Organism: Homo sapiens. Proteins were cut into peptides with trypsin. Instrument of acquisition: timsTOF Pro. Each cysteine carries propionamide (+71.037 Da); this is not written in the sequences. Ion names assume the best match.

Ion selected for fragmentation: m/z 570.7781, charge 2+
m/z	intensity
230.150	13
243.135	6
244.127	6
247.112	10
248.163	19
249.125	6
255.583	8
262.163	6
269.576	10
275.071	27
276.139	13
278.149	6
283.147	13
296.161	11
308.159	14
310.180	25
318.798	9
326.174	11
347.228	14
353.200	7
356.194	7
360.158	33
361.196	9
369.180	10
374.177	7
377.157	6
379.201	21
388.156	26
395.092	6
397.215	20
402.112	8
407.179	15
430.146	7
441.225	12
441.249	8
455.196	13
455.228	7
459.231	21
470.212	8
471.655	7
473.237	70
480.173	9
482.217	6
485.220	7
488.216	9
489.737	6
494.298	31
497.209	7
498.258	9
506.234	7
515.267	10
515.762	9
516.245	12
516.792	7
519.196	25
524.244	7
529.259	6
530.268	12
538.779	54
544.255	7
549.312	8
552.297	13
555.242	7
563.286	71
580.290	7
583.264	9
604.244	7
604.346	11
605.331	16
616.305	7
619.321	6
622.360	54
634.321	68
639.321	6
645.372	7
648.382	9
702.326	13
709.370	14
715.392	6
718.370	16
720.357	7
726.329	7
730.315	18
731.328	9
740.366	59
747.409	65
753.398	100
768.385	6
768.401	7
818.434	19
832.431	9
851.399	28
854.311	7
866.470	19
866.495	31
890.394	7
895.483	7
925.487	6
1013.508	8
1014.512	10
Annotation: 248.163 -> y2 +TK, 347.228 -> y3 +V, 494.298 -> y4 +F, 622.360 -> y5 +Q, 753.398 -> y6 +M, 866.470 -> y7 +L, 275.071 -> b2 +(fo)-DM, 388.156 -> b3 +L, 519.196 -> b4 +M, 230.150 -> y2-H2O, 604.346 -> y5-H2O, 605.331 -> y5-NH3, 360.158 -> a3, 407.179 -> int MQF
Peptide call: (fo)-DMLMQFVTK, fairly confident
Elemental formula: C50H81N11O15S2; Calculated monoisotopic mass: 1139.5355 Da; Precursor error: +5.4 ppm; Organism: Homo sapiens; Order not fixed by the main ion series: D1-M2, T8-K9